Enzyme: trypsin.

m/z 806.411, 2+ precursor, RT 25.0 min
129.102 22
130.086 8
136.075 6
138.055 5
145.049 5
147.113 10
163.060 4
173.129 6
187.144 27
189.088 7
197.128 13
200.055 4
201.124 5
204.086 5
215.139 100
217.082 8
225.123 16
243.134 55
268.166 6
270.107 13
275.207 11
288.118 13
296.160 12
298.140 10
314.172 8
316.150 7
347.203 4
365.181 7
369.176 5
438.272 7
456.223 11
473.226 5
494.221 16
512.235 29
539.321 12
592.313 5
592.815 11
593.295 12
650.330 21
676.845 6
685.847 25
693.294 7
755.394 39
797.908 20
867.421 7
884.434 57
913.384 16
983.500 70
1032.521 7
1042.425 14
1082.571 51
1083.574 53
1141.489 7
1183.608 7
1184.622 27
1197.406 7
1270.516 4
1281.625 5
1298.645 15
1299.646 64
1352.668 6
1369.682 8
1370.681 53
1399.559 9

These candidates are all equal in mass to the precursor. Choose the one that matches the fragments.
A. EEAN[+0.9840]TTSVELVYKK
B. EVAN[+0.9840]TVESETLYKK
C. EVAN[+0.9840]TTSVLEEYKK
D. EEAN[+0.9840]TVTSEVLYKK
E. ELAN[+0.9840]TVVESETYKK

It is E, ELAN[+0.9840]TVVESETYKK. Matching the b and y ions to the spectrum gives 3 for A, 3 for B, 3 for C, 3 for D and 14 for E.

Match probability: 95%
Annotation:
215.14	a2+
983.50	y8+
884.43	y7+
243.13	b2+
1083.57	y9+ M+1
1082.57	y9+
755.39	y6+
512.24	b5-H2O+
129.10	y1-H2O+
225.12	b2-H2O+
1298.65	y11+
270.11	internal AN[+0.9840]T-H2O
288.12	internal AN[+0.9840]T
296.16	b3-H2O+
539.32	y4+
275.21	y2+
147.11	y1+
298.14	internal N[+0.9840]TV-H2O
217.08	internal N[+0.9840]T
130.09	y1-NH3+
1369.68	y12+
314.17	b3+
316.15	internal N[+0.9840]TV
1183.61	y10+
438.27	y3+
189.09	internal N[+0.9840]T-CO
867.42	y7-NH3+
136.08	imm Y
173.13	internal TV-CO
1352.67	y12-NH3+
592.31	y10++
1281.63	y11-NH3+
201.12	internal TV